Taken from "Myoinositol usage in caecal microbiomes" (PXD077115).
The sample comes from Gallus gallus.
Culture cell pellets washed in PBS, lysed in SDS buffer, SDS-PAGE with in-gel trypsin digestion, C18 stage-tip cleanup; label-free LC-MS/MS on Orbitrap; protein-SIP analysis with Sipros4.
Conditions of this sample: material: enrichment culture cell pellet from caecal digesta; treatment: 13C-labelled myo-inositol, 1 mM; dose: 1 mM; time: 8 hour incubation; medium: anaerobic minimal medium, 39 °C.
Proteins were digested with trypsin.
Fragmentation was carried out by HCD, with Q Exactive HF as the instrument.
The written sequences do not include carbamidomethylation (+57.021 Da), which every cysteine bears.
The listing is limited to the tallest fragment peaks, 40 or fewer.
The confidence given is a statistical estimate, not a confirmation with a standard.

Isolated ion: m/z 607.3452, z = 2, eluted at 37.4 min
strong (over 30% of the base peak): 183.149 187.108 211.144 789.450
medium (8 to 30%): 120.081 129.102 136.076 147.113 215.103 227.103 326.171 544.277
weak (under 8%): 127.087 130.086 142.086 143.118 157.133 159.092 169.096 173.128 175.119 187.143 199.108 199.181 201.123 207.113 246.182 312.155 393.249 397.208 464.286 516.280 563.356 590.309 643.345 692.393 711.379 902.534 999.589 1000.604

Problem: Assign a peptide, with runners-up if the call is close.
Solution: DVPLPEVAFVK
How sure: 99%

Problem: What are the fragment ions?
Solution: 120.081 -> immonium F | 129.102 -> y1-H2O | 130.086 -> y1-NH3 | 147.113 -> y1 | 183.149 -> internal-PL-CO | 187.108 -> a2 | 199.108 -> internal-PE-CO | 211.144 -> internal-PL | 215.103 -> b2 | 227.103 -> internal-PE | 246.182 -> y2 | 312.155 -> b3 | 326.171 -> internal-PEV | 393.249 -> y3 | 397.208 -> internal-PEVA | 464.286 -> y4 | 544.277 -> internal-PEVAF | 563.356 -> y5 | 643.345 -> internal-PEVAFV | 692.393 -> y6 | 789.450 -> y7 | 902.534 -> y8 | 999.589 -> y9

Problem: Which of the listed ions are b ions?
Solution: b2 and b3.

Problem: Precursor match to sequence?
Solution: The deviation from the calculated m/z of 607.3450 is +0.3 ppm.

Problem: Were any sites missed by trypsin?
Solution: Zero missed sites.

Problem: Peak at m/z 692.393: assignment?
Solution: The signal at m/z 692.393 is annotated y6: the last 6 residues (EVAFVK), charge 1+.